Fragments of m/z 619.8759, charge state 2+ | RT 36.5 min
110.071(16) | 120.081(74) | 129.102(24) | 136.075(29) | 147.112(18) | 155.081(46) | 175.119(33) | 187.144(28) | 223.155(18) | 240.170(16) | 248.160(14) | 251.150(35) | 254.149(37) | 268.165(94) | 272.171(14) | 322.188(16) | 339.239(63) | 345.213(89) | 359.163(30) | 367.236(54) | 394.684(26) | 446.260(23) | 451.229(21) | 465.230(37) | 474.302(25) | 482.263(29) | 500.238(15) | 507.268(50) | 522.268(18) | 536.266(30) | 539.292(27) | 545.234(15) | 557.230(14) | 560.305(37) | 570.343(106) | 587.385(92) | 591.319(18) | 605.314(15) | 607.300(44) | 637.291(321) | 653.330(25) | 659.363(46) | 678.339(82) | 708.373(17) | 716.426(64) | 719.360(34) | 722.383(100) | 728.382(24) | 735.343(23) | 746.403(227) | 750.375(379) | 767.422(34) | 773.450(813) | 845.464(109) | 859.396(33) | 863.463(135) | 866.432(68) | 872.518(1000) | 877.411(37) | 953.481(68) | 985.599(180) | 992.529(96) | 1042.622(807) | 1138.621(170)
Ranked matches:
#1 VPGIVGEITVVR - 0.99
Formula: C56H99N15O16
Precursor mass error: -1.8 ppm
Matched intensity: 54%
Protein match: EVE domain-containing protein (PPAR00522_LOCUS19699, A0A7S0VGA9)
Fragment assignments:
110.071(16) <?> | 120.081(74) <?> | 129.102(24) <?> | 136.075(29) <?> | 147.112(18) <?> | 155.081(46) <internal PG> | 175.119(33) <y1> | 187.144(28) <?> | 223.155(18) <?> | 240.170(16) <?> | 248.160(14) <?> | 251.150(35) <?> | 254.149(37) <b3> | 268.165(94) <internal PGI> | 272.171(14) <?> | 322.188(16) <?> | 339.239(63) <a4> | 345.213(89) <?> | 359.163(30) <?> | 367.236(54) <b4> | 394.684(26) <?> | 446.260(23) <?> | 451.229(21) <?> | 465.230(37) <?> | 474.302(25) <y4> | 482.263(29) <?> | 500.238(15) <?> | 507.268(50) <?> | 522.268(18) <?> | 536.266(30) <?> | 539.292(27) <?> | 545.234(15) <?> | 557.230(14) <?> | 560.305(37) <?> | 570.343(106) <y11^2> | 587.385(92) <y5> | 591.319(18) <?> | 605.314(15) <?> | 607.300(44) <?> | 637.291(321) <?> | 653.330(25) <?> | 659.363(46) <?> | 678.339(82) <?> | 708.373(17) <?> | 716.426(64) <y6> | 719.360(34) <?> | 722.383(100) <?> | 728.382(24) <?> | 735.343(23) <?> | 746.403(227) <?> | 750.375(379) <?> | 767.422(34) <?> | 773.450(813) <y7> | 845.464(109) <?> | 859.396(33) <?> | 863.463(135) <?> | 866.432(68) <?> | 872.518(1000) <y8> | 877.411(37) <?> | 953.481(68) <?> | 985.599(180) <y9> | 992.529(96) <?> | 1042.622(807) <y10> | 1138.621(170) <?>
Further peaks fit a co-eluting peptide: HLAEADIIFVSVNTPTK [z=3] - 147.112 y1, 248.160 y2, 251.150 b2, 322.188 b3, 345.213 y3, 446.260 y4, 451.229 b4, 522.268 b5, 560.305 y5, 637.291 b6, 746.403 y7, 750.375 b7, 863.463 b8

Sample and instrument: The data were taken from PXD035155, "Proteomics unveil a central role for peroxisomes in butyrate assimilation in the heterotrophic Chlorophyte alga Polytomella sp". The analysed material came from Polytomella sp. SAG 198.80. Sample details: strain: SAG 198.80; material: cells; medium: HBP medium with butyrate (1 gC/L); time: exponential growth phase. Proteins were proteolysed with trypsin. Run on Q Exactive HF.